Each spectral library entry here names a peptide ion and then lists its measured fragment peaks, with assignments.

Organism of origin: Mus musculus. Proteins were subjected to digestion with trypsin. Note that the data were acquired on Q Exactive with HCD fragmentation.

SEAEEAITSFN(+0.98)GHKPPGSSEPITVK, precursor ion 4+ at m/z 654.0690
peak 183.148 7.6
peak 185.127 10.6 [int AI]
peak 185.164 12.6
peak 187.143 12.1
peak 189.086 70.4 [a_2]
peak 199.071 8.7 [b_2-H2O]
peak 200.091 33.4
peak 201.086 55.7 [int EA]
peak 207.112 8.8
peak 213.158 11.1
peak 214.154 8.7
peak 217.081 94.7 [b_2]
peak 241.081 8.7 [int EE-H2O]
peak 242.149 8.8
peak 246.180 11.9 [y_2]
peak 259.091 10.9 [int EE]
peak 266.160 11.7 [int HK]
peak 288.118 18.8 [b_3]
peak 294.180 17.9
peak 302.097 7.7
peak 302.879 24.2
peak 310.113 14.1 [int N(+0.98)GH]
peak 312.118 17.5 [int EAE-H2O]
peak 330.128 31.3 [int EAE]
peak 347.227 15.0 [y_3]
peak 401.164 17.3 [int AEEA]
peak 414.118 12.6
peak 438.209 20.3 [int N(+0.98)GHK]
peak 485.187 9.8
peak 493.698 8.6
peak 493.774 19.0
peak 494.192 11.9
peak 502.705 20.5
peak 503.255 22.3
peak 511.712 28.1
peak 512.286 9.9
peak 516.936 8.8 [y_15 3+]
peak 523.261 13.5
peak 556.303 27.6 [y_11 2+]
peak 557.363 23.2 [y_5]
peak 585.277 10.3 [b_17 3+]
peak 609.301 16.5
peak 616.337 13.4
peak 644.824 8.8
peak 651.318 11.8
peak 672.306 9.4
peak 688.262 11.5
peak 717.391 9.5 [y_14 2+]
peak 754.383 13.3
peak 763.408 24.8
peak 773.354 25.7
peak 774.903 24.1 [y_15 2+]
peak 848.438 19.3 [y_16 2+]
peak 875.411 9.1
peak 891.953 10.6 [y_17 2+]
peak 917.485 7.6 [y_9]
peak 933.467 13.3 [y_18-H2O 2+]
peak 942.474 25.8 [y_18 2+]
peak 998.452 17.4
peak 1014.541 14.8 [y_10]
peak 1066.474 10.1
peak 1111.595 100.0 [y_11]
peak 1239.683 8.6 [y_12]
peak 1550.721 11.1
Probability correct: 98%

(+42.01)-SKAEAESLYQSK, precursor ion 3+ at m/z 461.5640
peak 101.071 14.1 [imm(Q)]
peak 102.055 78.9 [a_1]
peak 104.053 19.7
peak 104.107 7.7
peak 110.071 10.2
peak 120.080 9.2
peak 129.065 9.4
peak 129.102 67.9 [y_1-H2O]
peak 130.049 17.2 [b_1]
peak 130.086 21.4 [y_1-NH3]
peak 136.075 89.3 [imm(Y)]
peak 147.112 35.6 [y_1]
peak 155.081 14.3
peak 155.117 7.3
peak 158.099 11.2
peak 167.081 54.5
peak 171.076 8.9
peak 171.112 20.0
peak 173.092 23.3 [y_3-NH3 2+]
peak 173.128 34.9 [int SL-CO]
peak 175.118 13.0
peak 181.096 21.1
peak 183.076 11.7 [int AE-H2O]
peak 185.091 11.0
peak 195.076 7.3
peak 197.128 10.7
peak 198.086 7.5
peak 199.071 12.1
peak 201.086 36.0 [int AE]
peak 201.123 9.2 [int SL]
peak 203.120 26.4
peak 205.815 17.1
peak 215.138 9.4
peak 216.133 10.0 [y_2-H2O]
peak 222.123 7.2
peak 234.144 59.3 [y_2]
peak 240.133 19.5 [b_2-H2O]
peak 249.159 7.4
peak 258.144 10.9 [b_2]
peak 292.128 29.1 [int YQ]
peak 311.170 10.6 [b_3-H2O]
peak 329.181 9.8 [b_3]
peak 338.181 10.8
peak 344.192 25.6 [y_3-H2O]
peak 345.176 34.7 [y_3-NH3]
peak 351.165 7.7
peak 362.202 25.6 [y_3]
peak 379.161 12.5 [int YQS]
peak 422.201 7.2
peak 432.255 10.1
peak 452.216 8.4
peak 458.223 11.4 [b_4]
peak 490.229 9.0
peak 511.250 10.2
peak 525.266 100.0 [y_4]
peak 529.262 11.0 [b_5]
peak 547.282 8.2
peak 638.349 19.8 [y_5]
peak 676.325 9.4
peak 677.328 9.4
peak 691.344 14.9
peak 725.380 32.2 [y_6]
peak 727.325 7.8 [b_7-H2O]
peak 790.412 10.6
Probability correct: 85%